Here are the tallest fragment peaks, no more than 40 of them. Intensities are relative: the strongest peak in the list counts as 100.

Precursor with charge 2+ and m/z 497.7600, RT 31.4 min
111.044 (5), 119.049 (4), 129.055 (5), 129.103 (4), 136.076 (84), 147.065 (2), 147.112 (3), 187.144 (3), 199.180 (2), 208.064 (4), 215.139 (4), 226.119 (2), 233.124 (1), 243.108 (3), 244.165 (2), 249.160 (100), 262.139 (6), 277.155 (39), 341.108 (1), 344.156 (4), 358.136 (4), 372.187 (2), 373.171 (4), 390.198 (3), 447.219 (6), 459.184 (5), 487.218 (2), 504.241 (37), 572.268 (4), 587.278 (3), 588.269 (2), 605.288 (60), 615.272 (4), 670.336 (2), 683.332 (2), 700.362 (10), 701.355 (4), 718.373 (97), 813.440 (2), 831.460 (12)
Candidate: YLLTGGQDK - strong, 90%
PTMs: none
Elemental formula: C44H71N11O15
Calculated mass: 993.5131 Da
Mass error: -7.7 ppm
Bond coverage: 8 of 8
From protein: Serine-threonine kinase receptor-associated protein (STRAP, Q9Y3F4)
Location: 114-122
Protein's organism: Homo sapiens
Measured neutral mass: 993.505 Da
Order not shown by the fragments: none
What each peak is:
y(1)-H2O: 129.103
imm(Y): 136.076
y(1): 147.112
internal LT-CO: 187.144
internal LT: 215.139
internal GGQ: 243.108
a(2): 249.160
y(2): 262.139
b(2): 277.155
internal TGGQ: 344.156
internal GGQD: 358.136
y(3)-H2O: 372.187
y(3)-NH3: 373.171
y(3): 390.198
y(4): 447.219
y(5)-NH3: 487.218
y(5): 504.241
y(6)-H2O: 587.278
y(6): 605.288
y(7)-H2O: 700.362
y(7): 718.373
y(8)-H2O: 813.440
y(8): 831.460

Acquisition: The sample was sourced from Homo sapiens. Fragmentation used: HCD.